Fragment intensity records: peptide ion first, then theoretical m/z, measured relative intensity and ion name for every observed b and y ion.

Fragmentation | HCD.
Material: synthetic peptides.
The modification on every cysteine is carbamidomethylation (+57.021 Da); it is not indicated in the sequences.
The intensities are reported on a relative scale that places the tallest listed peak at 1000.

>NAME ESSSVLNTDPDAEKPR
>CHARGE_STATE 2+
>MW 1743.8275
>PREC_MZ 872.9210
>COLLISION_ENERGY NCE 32
#Ion m/z,abundance,Annotation
175.119,30,y1
217.082,30,b2
272.172,150,y2
304.114,30,b3
391.146,60,b4
400.267,110,y3
490.214,70,b5
529.309,40,y4
571.775,30,y10^2
600.346,230,y5
603.298,20,b6
628.318,90,y11^2
677.852,10,y12^2
717.341,20,b7
721.368,20,y13^2
764.884,20,y14^2
808.400,10,y15^2
812.426,1000,y7
927.453,170,y8
933.416,20,b9
1028.501,250,y9
1142.544,490,y10
1255.628,510,y11
1354.696,50,y12
1441.728,20,y13

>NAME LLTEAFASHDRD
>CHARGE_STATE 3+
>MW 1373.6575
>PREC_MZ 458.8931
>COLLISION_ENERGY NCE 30
#Ion m/z,abundance,Annotation
227.175,360,b2
271.620,90,y4^2
290.146,240,y2
315.136,130,y5^2
350.654,190,y6^2
405.173,180,y3
424.188,330,y7^2
459.707,700,y8^2
524.228,270,y9^2
542.232,320,y4
574.752,850,y10^2
629.264,680,y5
631.294,220,y11^2
700.301,1000,y6
847.369,590,y7
918.406,710,y8
1047.449,120,y9

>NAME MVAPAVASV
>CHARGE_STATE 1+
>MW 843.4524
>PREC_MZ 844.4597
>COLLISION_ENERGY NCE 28
#Ion m/z,abundance,Annotation
205.118,50,y2
231.116,60,b2
276.155,10,y3
302.153,160,b3
375.224,60,y4
399.206,140,b4
446.261,10,y5
470.243,370,b5
543.314,1000,y6
569.312,440,b6
614.351,280,y7
640.349,220,b7
727.381,60,b8

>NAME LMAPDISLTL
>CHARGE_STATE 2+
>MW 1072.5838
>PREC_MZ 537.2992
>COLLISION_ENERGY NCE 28
#Ion m/z,abundance,Annotation
132.102,625,y1
233.150,1000,y2
245.132,513,b2
316.169,125,b3
528.249,150,b5
641.333,162,b6
728.365,225,b7
829.467,125,y8
841.449,213,b8
942.496,137,b9